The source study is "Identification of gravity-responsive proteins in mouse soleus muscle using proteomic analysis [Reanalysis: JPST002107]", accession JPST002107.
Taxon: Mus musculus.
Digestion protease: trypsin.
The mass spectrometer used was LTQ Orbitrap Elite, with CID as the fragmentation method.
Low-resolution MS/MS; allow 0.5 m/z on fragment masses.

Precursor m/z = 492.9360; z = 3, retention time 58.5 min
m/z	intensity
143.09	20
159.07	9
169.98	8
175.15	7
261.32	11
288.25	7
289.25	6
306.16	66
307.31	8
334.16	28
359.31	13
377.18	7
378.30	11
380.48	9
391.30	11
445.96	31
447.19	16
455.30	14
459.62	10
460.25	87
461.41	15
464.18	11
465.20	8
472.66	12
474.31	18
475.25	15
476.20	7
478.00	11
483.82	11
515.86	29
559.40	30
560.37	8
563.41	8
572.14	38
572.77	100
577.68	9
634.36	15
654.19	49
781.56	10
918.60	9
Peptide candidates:
- [Carbamidomethyl]-LYLGHNYVTAIR | strong
PTMs: carbamidomethylation on the N-terminus
Chemical formula: C68H105N19O18
Calculated monoisotopic mass: 1475.7885 Da
Precursor mass error: -1.6 ppm
Explained intensity: 63%
Backbone bonds with an ion: 9 of 11
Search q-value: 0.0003
Protein: Serotransferrin (Tf, Q921I1)
Taxon: Mus musculus
Measured neutral mass: 1475.786 Da
Stretches of unproven order: G4-N6
Explained peaks:
y10++	572.77
y4	460.25
a2	306.16
y11++	654.19
y5	559.40
y9++	515.86
b2	334.16
a1	143.09
y4 13C	461.41
y3	359.31
b6++	378.30
b7++	459.62
b7	918.60
y5 13C	560.37
y10-H2O++	563.41
y2	288.25
y1	175.15